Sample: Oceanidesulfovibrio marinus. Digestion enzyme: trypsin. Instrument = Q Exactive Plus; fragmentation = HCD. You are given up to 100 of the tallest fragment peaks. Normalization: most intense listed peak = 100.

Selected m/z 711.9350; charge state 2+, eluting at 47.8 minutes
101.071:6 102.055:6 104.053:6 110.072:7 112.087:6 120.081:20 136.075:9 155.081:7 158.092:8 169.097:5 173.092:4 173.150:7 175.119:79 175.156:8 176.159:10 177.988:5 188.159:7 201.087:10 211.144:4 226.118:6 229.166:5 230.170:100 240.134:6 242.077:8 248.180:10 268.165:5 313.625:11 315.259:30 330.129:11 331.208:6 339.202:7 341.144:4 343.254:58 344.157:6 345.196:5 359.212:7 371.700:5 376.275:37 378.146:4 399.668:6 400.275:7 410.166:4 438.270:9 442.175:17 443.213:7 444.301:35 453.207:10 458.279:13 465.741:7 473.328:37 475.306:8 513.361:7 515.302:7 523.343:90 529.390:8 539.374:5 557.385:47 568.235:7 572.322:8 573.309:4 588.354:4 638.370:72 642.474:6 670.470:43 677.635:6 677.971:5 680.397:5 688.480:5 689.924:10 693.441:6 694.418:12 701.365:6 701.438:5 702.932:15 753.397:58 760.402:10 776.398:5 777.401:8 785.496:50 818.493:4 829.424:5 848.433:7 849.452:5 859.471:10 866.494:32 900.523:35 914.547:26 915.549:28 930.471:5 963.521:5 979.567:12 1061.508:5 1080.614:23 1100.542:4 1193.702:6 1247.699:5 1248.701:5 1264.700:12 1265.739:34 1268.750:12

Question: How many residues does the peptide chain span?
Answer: It contains 8 residues.

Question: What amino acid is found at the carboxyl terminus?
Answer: Lysine (K)

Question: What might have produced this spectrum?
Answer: (+229.16)-LTLIN(+0.98)DFK(+229.16)
Reliability: 0.99

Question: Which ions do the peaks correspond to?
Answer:
intact tag 230.170
y2 523.343
y3 638.370
b1 343.254
y4 753.397
b5 785.496
b3 557.385
b4 670.470
y1 376.275
b6 900.523
b2 444.301
a1 315.259
y7 1080.614
immonium F 120.081
p-H2O 2+ 702.932
y6 979.567
a3 529.390
a4 642.474
b3-H2O 539.374
y5-NH3 849.452

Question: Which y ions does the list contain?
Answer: y1, y2, y3, y4, y6 and y7.

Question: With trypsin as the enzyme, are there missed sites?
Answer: Zero.

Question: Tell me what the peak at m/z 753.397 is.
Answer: Peak m/z 753.397 -> y4: the last 4 residues (NDFK), charge 1+.

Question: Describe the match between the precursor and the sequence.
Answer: A theoretical m/z of 711.9341 puts the error at +1.3 ppm.